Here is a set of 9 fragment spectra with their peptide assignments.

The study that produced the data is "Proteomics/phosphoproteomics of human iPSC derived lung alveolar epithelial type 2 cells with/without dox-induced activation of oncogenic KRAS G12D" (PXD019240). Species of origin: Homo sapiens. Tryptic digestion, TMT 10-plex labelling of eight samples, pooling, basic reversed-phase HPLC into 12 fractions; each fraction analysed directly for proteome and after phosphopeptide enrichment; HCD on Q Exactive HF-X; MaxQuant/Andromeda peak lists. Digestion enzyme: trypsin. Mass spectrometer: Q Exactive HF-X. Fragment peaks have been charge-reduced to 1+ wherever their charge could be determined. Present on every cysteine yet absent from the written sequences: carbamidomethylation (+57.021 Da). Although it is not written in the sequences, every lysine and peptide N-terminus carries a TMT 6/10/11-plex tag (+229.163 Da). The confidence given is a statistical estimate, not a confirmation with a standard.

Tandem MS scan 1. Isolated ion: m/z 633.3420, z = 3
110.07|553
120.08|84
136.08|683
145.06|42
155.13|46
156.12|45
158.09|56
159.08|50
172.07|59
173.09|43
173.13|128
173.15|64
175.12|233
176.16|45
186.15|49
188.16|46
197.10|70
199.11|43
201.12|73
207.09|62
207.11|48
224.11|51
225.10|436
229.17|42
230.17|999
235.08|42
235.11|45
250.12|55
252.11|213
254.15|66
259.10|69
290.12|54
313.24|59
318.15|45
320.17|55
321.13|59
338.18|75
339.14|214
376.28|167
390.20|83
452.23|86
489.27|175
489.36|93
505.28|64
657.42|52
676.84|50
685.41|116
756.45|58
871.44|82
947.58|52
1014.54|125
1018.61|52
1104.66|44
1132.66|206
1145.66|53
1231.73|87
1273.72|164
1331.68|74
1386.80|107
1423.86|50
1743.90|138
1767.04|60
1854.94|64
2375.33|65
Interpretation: SKICANVFCGAGR
Estimated probability: 0.90
Could also be: -
Annotation: cleaved tag 230.17 | y1+ 175.12 | b6+ 1132.66 | b7+ 1231.73 | F immonium 120.08 | y1-NH3+ 158.09 | b4+ 947.58 | b5+ 1018.61 | a6+ 1104.66

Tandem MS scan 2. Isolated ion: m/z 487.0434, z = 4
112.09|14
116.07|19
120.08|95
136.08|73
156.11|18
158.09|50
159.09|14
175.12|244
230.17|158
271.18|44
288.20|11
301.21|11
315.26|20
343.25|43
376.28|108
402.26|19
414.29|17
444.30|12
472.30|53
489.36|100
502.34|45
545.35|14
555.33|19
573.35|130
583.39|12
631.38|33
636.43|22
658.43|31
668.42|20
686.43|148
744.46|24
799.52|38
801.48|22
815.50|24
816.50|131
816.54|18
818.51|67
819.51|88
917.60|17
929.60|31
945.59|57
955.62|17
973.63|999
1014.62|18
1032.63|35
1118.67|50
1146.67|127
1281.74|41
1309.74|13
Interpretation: ATWKSNYFLK
Estimated probability: 0.99
Could also be: -
Annotation: cleaved tag 230.17 | b6+ 1146.67 | y1+ 376.28 | y2+ 489.36 | F immonium 120.08 | Y immonium 136.08 | b4+ 945.59 | a6+ 1118.67 | a7+ 1281.74 | b5+ 1032.63 | internal WKS 631.38 | y3+ 636.43 | b2+ 402.26 | b5-H2O+ 1014.62 | a4+ 917.60 | W immonium 159.09 | b7+ 1309.74 | b1+ 301.21

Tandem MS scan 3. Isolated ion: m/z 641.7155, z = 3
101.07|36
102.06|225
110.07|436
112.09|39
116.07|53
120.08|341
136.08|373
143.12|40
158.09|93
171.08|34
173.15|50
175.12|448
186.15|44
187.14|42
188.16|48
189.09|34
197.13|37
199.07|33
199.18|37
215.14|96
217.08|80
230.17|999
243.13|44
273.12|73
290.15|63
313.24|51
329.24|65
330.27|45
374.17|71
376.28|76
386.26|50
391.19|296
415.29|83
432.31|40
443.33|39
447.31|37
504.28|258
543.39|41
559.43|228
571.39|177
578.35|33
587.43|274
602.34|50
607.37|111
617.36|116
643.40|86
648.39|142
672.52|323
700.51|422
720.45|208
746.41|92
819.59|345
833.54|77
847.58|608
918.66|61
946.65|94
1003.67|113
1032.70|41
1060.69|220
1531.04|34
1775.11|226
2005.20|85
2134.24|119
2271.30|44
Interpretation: LTYLLQNSLGGSAK
Estimated probability: 0.90
Could also be: -
Annotation: cleaved tag 230.17 | Y immonium 136.08 | b4+ 720.45 | y5+ 648.39 | b3+ 607.37 | b5+ 833.54 | y1+ 376.28 | y2+ 447.31 | Q immonium 101.07

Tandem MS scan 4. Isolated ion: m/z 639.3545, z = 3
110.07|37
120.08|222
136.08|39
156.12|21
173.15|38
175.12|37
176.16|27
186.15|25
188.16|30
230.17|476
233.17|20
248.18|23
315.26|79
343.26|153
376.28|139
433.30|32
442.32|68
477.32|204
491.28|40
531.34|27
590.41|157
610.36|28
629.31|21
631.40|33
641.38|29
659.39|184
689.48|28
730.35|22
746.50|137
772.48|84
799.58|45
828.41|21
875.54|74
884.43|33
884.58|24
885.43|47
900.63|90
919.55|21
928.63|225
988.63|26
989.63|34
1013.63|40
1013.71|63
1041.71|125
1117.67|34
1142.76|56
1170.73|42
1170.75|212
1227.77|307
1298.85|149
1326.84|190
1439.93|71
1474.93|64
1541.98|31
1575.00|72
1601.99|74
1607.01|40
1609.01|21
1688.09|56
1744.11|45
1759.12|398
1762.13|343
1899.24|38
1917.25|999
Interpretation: ITSQIFIGPTYYQR
Estimated probability: 0.90
Could also be: -
Annotation: cleaved tag 230.17 | F immonium 120.08 | b4+ 659.39 | b1+ 343.26 | b5+ 772.48 | a1+ 315.26 | Y immonium 136.08 | y1+ 175.12 | a4+ 631.40 | y7+ 884.43 | b4-H2O+ 641.38 | b3+ 531.34 | y5+ 730.35 | b6+ 919.55 | y4+ 629.31

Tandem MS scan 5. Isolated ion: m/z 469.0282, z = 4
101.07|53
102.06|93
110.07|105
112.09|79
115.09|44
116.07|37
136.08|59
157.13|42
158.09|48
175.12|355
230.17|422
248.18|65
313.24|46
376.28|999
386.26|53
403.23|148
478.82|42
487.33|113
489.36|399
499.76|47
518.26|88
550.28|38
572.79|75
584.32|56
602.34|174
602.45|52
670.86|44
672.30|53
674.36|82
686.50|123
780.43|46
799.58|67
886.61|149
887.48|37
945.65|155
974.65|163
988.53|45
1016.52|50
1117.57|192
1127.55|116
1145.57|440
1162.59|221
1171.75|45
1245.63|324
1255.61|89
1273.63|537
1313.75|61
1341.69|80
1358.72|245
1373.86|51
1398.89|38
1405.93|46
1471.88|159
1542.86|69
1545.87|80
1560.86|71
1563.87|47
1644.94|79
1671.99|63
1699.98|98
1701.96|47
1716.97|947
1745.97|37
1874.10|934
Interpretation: VKLSSPERDVER
Estimated probability: 0.90
Could also be: -
Annotation: cleaved tag 230.17 | y1+ 175.12 | b4+ 886.61 | y3+ 403.23 | b2+ 686.50 | b5++ 487.33 | E immonium 102.06 | y4+ 518.26 | y5+ 674.36 | R-NH3 immonium 112.09 | b3+ 799.58 | y1-NH3+ 158.09

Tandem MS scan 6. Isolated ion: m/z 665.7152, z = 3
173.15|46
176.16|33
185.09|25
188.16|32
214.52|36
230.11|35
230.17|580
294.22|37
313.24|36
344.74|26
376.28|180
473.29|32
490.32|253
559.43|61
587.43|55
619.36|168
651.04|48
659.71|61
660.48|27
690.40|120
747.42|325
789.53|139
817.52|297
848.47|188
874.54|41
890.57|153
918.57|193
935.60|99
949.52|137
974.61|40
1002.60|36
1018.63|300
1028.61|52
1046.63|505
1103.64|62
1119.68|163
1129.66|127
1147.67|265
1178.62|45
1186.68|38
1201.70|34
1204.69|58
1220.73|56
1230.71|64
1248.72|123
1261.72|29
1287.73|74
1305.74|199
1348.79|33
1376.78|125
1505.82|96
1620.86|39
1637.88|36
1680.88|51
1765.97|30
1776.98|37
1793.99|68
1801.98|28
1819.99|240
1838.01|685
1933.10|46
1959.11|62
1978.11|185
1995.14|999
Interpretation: KTETQTTGAENK
Estimated probability: 0.99
Could also be: -
Annotation: p+ 1995.14 | cleaved tag 230.17 | b5+ 1046.63 | y5+ 747.42 | a5+ 1018.63 | b3+ 817.52 | b6+ 1147.67 | y2+ 490.32 | b8+ 1305.74 | b4+ 918.57 | y6+ 848.47 | y1+ 376.28 | y3+ 619.36 | a6+ 1119.68 | a4+ 890.57 | a3+ 789.53 | y7+ 949.52 | b6-H2O+ 1129.66 | b9+ 1376.78 | b7+ 1248.72 | y4+ 690.40 | b10+ 1505.82 | b8-H2O+ 1287.73 | b7-H2O+ 1230.71 | a1+ 559.43 | p-H2O+++ 659.71 | a7+ 1220.73 | b1+ 587.43 | b5-H2O+ 1028.61 | y9+ 1178.62 | b1++ 294.22 | internal TQ 230.11 | a9+ 1348.79 | y2-NH3+ 473.29 | a2+ 660.48 | b2++ 344.74

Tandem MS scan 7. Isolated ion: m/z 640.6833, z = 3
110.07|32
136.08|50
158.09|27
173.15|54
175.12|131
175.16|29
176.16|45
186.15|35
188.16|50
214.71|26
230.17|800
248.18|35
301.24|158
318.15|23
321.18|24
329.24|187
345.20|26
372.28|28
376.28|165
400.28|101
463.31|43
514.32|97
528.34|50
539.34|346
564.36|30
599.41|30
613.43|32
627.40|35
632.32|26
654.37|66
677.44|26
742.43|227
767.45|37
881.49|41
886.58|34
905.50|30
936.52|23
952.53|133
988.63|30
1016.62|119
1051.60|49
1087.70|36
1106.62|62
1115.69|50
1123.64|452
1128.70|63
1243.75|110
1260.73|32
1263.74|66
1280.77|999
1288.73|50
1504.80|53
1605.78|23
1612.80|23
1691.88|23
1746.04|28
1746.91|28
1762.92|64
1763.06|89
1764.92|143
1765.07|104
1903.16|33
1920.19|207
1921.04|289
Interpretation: WGIKANCPCISR
Estimated probability: 0.90
Could also be: -
Annotation: cleaved tag 230.17 | y1+ 175.12 | b6+ 1128.70 | y11+ 1504.80 | b7+ 1288.73 | b4-H2O++ 463.31 | a7+ 1260.73 | y1-NH3+ 158.09 | y5+ 632.32

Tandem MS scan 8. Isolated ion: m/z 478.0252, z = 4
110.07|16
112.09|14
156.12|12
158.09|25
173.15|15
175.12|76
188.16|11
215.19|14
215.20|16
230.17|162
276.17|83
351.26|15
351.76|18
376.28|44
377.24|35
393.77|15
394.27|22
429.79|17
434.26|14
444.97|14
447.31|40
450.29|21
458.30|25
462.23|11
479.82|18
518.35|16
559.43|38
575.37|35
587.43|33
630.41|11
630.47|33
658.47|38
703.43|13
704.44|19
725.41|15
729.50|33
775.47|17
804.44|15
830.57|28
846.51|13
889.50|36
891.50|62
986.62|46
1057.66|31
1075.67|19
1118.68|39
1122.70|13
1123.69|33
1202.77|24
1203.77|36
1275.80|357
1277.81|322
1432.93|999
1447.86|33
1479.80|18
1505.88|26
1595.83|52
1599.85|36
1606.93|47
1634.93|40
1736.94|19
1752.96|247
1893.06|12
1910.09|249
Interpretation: KEKEMNGETR
Estimated probability: 0.90
Could also be: -
Annotation: cleaved tag 230.17 | y2+ 276.17 | y1+ 175.12 | a1+ 559.43 | b1+ 587.43 | b6+ 1447.86 | y1-NH3+ 158.09 | b4+ 1202.77 | R-NH3 immonium 112.09 | y4+ 462.23

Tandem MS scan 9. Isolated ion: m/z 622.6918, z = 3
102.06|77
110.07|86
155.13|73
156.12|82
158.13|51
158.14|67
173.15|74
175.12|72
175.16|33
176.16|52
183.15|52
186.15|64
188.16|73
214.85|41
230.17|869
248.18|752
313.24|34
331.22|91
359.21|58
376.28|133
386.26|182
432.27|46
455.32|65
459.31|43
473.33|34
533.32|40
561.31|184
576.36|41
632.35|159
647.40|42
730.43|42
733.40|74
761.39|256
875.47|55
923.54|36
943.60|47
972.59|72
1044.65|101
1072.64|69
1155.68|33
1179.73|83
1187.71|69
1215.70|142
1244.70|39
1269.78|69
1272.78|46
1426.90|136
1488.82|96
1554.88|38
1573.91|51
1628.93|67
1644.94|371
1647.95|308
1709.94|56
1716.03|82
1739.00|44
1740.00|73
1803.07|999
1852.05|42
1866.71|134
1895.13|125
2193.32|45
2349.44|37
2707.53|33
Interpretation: ELNKEM[+15.9949]AAEK
Estimated probability: 0.90
Could also be: -
Annotation: cleaved tag 230.17 | y1+ 376.28 | a5+ 1044.65 | a1+ 331.22 | E immonium 102.06 | b5+ 1072.64 | b1+ 359.21 | b4+ 943.60 | y5-CH4SO+ 730.43 | y4+ 647.40 | y3+ 576.36 | b6-CH4SO+ 1155.68